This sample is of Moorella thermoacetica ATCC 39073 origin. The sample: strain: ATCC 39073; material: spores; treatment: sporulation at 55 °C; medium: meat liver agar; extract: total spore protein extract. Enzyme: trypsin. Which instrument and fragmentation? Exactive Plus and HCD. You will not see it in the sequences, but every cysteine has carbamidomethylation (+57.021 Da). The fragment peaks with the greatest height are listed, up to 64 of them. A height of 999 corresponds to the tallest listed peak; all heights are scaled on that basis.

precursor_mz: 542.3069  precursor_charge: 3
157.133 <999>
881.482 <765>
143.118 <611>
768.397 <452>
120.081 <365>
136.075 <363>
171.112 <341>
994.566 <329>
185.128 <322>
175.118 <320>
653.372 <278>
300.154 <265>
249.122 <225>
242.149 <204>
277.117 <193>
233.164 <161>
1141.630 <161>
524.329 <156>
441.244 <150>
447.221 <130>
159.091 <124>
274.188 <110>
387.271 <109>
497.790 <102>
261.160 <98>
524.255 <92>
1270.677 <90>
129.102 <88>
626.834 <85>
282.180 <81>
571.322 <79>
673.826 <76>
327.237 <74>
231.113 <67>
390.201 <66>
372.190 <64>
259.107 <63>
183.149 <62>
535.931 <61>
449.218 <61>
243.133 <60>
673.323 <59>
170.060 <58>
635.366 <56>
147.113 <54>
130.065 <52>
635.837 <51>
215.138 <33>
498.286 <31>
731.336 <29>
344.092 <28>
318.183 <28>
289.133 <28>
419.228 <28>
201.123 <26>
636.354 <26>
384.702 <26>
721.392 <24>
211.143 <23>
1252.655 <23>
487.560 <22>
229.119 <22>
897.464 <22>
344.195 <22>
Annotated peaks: F immonium 120.081, internal LG-CO 143.118, a2 157.133, internal LG 171.112, y1 175.118, b2 185.128, internal LD-CO 201.123, internal IE-CO 215.138, internal LD 229.119, internal FI-CO 233.164, b3 242.149, internal IE 243.133, internal EF-CO 249.122, internal EF-H2O 259.107, internal FI 261.160, y2 274.188, internal EF 277.117, internal GIE 300.154, y5-H2O^2+ 318.183, internal IEF-H2O 372.190, y6^2+ 384.702, y3 387.271, internal IEF 390.201, y7^2+ 441.244, internal GIEF 447.221, y8^2+ 497.790, y4 524.329, y9^2+ 571.322, y10-H2O^2+ 626.834, y5-H2O 635.366, y10^2+ 635.837, y5 653.372, y6 768.397, y7 881.482, y8 994.566, y9 1141.630, y10-H2O 1252.655, y10 1270.677
First choice: ALGIEFILDEHLVR - very strong, 99%
Molecular formula: C75H121N19O21
Monoisotopic mass: 1623.8984 Da
Precursor mass error: +0.3 ppm
Bonds covered: 12 of 13